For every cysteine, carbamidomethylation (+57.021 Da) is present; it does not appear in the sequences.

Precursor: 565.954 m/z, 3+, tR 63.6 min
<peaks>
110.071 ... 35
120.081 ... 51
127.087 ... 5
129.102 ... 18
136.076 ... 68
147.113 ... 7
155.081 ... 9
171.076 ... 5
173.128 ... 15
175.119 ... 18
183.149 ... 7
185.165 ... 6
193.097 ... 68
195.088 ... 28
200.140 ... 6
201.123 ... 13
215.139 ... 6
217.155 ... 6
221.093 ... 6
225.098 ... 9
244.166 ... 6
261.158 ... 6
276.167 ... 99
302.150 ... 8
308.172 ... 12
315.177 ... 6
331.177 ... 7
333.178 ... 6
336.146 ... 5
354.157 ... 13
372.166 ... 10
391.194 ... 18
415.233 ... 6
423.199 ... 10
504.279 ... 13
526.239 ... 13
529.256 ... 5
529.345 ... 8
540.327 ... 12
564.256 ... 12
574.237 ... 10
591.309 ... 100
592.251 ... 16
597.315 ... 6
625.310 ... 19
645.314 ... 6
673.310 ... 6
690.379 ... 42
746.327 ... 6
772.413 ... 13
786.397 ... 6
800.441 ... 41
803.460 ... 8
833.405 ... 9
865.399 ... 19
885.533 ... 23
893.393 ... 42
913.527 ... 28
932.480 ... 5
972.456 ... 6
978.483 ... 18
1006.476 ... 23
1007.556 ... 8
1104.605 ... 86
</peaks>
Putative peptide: GYFSHPGFLVSIDTR (0.99)
PTMs: none
Calculated monoisotopic mass: 1694.8417 Da
Explained intensity: 72%
Bond coverage: 11 of 14
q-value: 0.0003
Order not shown by the fragments: G1-Y2, F3-H5
Peak labels: imm. H (110.07), imm. F (120.08), int(PG-CO) (127.09), imm. Y (136.08), int(PG) (155.08), int(SI-CO) (173.13), y1 (175.12), a2 (193.10), int(SI) (201.12), b2 (221.09), int(SH) (225.10), int(FL) (261.16), y2 (276.17), int(PGF) (302.15), b6-H2O++ (336.15), int(FSH-H2O) (354.16), int(FSH) (372.17), y3 (391.19), int(PGFL) (415.23), y4 (504.28), a5 (564.26), b5-H2O (574.24), y5 (591.31), b5 (592.25), y6 (690.38), b7 (746.33), y7 (803.46), a8 (865.40), b8 (893.39), a9 (978.48), b9 (1006.48), y9 (1007.56), y10 (1104.61)

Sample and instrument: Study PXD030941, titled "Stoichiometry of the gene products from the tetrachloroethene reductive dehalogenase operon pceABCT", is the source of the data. Proteolysis: trypsin. Analysis was carried out on Orbitrap Exploris 480.